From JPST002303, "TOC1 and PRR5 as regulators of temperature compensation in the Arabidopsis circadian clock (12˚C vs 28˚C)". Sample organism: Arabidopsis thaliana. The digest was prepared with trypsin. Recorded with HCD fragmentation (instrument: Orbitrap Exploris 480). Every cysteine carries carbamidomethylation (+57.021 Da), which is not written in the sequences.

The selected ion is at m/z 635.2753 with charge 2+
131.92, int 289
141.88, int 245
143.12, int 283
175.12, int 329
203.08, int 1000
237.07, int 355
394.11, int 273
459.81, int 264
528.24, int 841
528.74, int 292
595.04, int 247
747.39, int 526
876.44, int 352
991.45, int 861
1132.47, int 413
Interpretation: M[Oxidation]MDETQETLR (0.60); or MM[Oxidation]DETQETLR (0.30)
Peak labels for the first candidate: 175.12 = y1 | 747.39 = y6 | 876.44 = y7 | 991.45 = y8 | 394.11 = b3